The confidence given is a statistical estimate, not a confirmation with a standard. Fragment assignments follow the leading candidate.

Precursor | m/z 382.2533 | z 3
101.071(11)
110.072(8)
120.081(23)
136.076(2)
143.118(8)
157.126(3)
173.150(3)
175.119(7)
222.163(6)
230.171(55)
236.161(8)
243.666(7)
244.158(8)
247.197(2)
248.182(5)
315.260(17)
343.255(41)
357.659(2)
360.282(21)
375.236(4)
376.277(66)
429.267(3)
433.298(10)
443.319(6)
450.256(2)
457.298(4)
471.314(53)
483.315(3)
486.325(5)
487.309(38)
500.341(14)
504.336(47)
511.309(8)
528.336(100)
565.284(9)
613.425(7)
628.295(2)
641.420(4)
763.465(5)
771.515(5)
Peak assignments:
- y1 +K[+229.1629], 376.277
- y2 +Q, 504.336
- b1 +[+229.1629]-L, 343.255
- b3 +AG, 471.314
- b4 +G, 528.336
- b5 +L, 641.420
- y2-H2O, 486.325
- y2-NH3, 487.309
- y2-NH3++, 244.158
- a1, 315.260
- a3, 443.319
- a4, 500.341
- a5, 613.425
- imm Q, 101.071
- intact tag, 230.171
Likeliest peptide: [+229.1629]-LAGGLQK[+229.1629]
Reliability: 0.95
Alternatives: n/a
Molecular formula: C46[13C]8H95N11[15N]2O13; Calculated mass: 1143.7381 Da; Precursor mass error: -0.1 ppm; Source protein: Catenin beta-1 (CTNNB1, P35222); Residues: 275-281; Protein's organism: Homo sapiens

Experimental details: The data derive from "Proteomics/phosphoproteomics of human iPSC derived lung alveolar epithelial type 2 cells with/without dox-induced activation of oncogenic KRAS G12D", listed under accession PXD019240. The sample material stems from Homo sapiens. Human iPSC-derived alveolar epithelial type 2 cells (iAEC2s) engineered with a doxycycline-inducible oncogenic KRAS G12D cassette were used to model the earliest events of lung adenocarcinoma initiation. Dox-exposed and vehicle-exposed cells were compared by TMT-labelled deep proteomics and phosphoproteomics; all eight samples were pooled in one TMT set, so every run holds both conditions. Experimental condition: strain: iPSC line with NKX2-1 GFP and SFTPC tdTomato reporters; material: iPSC-derived alveolar epithelial type 2 cells; genotype: doxycycline-inducible KRAS G12D in AAVS1; extract: whole proteome; tmt mix: doxycycline vs vehicle. Peptides were produced with trypsin as the protease. The instrument in this experiment was Q Exactive HF-X. Note that fragments of known charge are reported as if singly charged.